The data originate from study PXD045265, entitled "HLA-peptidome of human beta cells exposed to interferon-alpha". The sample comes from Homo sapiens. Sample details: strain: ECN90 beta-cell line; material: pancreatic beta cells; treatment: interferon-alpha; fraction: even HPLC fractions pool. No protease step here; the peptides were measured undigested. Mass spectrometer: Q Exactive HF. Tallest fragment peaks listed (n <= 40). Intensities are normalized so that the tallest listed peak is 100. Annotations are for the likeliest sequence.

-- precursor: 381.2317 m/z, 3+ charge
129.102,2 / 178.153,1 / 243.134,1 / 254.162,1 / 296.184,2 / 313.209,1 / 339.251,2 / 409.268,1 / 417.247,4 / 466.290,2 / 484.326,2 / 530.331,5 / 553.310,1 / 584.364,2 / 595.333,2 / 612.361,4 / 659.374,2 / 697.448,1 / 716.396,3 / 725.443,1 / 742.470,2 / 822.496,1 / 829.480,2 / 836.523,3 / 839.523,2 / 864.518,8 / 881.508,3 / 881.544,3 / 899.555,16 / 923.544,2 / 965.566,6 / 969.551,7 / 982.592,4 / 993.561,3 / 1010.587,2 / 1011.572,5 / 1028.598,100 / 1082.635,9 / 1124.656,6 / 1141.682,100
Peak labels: 243.13 y(2)-H2O; 296.18 b(2)-NH3; 313.21 b(2); 409.27 b(3)-NH3; 417.25 y(3); 466.29 b(4)-NH3; 530.33 y(4); 584.36 a(5); 595.33 b(5)-NH3; 612.36 b(5); 659.37 y(5); 697.45 a(6); 716.40 y(6); 725.44 b(6); 829.48 y(7); 864.52 b(7)-NH3; 881.54 b(7); 982.59 a(8); 993.56 b(8)-NH3; 1010.59 b(8); 1141.68 parent
Top candidate: RRLGELREL
ID confidence: 0.90
Formula: C48H88N18O14
Explained intensity: 47%
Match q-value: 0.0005
Protein: Protein Hook homolog 2 (HOOK2, Q96ED9)
Location: 319-327
Residues the ladder does not order: none